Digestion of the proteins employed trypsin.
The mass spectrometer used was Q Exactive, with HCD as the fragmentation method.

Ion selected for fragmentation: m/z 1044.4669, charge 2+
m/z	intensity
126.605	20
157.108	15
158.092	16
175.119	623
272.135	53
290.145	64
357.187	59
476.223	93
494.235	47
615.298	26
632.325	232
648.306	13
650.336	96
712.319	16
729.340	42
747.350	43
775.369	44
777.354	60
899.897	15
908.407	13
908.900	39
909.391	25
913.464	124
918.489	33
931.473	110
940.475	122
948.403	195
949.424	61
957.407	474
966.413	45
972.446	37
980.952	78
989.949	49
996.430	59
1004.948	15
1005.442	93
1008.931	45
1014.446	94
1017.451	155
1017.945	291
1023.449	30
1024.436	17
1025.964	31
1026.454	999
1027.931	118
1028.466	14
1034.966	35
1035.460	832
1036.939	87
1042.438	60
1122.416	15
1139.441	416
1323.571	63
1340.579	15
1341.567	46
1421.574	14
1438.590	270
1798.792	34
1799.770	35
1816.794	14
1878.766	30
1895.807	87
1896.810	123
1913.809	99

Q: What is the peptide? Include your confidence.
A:
1) RAEFSGEC[+57.0215]SN[+0.9840]LADRGFDR	99%

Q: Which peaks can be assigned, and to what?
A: 175.119 is y1, 290.145 is y2, 494.235 is y4, 650.336 is y5, 966.413 is y17++, 357.187 is b3, 648.306 is b6, 777.354 is b7, 1139.441 is b10, 1323.571 is b12, 1438.590 is b13, 1798.792 is b16, 899.897 is b16++, 1913.809 is b17, 957.407 is b17++, 157.108 is y1-H2O, 158.092 is y1-NH3, 272.135 is y2-H2O, 476.223 is y4-H2O, 632.325 is y5-H2O, 747.350 is y6-H2O, 931.473 is y8-H2O, 1122.416 is b10-NH3, 1421.574 is b13-NH3, 1895.807 is b17-H2O, 948.403 is b17-H2O++, 1035.460 is p-H2O++, 1896.810 is b17-H2O isotope

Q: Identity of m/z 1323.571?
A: mz=1323.571; ion=b12; description=the first 12 residues (RAEFSGECSNLA), charge 1+

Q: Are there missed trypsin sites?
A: 2 missed: after R1 and R14.

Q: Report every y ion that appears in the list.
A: y1, y2, y4, y5 and y17.